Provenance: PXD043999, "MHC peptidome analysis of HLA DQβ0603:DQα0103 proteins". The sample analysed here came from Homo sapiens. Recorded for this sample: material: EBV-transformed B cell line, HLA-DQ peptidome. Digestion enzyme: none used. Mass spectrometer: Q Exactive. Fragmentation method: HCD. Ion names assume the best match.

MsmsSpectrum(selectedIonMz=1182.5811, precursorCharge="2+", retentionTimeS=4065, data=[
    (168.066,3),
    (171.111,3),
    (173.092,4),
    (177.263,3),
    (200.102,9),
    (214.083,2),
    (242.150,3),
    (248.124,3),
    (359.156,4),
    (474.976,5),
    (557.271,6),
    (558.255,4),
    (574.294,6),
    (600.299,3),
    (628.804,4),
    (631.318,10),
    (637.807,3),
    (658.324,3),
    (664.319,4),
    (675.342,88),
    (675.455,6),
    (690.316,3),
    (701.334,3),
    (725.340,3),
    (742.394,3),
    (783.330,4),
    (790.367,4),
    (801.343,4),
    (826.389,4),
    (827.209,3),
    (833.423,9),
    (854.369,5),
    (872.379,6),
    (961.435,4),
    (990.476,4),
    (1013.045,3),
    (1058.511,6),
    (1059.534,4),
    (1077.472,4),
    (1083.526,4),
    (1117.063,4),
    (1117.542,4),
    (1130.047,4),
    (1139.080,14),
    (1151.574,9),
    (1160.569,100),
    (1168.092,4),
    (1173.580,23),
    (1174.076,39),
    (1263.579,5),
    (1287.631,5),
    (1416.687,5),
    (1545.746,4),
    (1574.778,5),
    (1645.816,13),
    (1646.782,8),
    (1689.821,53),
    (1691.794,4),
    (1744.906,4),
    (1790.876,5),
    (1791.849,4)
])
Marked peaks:
  171.111 a2
  557.271 y5-NH3
  574.294 y5
  658.324 y6-NH3
  675.342 y6
  790.367 y7
  833.423 y14(2+)
  990.476 y9
  1083.526 y19(2+)
  1130.047 b20(2+)
  1173.580 precursor-H2O(2+)
  1174.076 precursor-NH3(2+)
  1263.579 y11
  1287.631 b11
  1574.778 b14
  1689.821 b15
  1790.876 b16
Peptide candidates:
1. TPVSGQERFVWSSLDTPSQRS: 0.90
Modified residues: none; Calculated monoisotopic mass: 2363.1506 Da; Precursor mass error: -1.2 ppm; Explained intensity: 47%; Bond coverage: 9 of 20; Organism: Homo sapiens; Precursor neutral mass: 2363.148 Da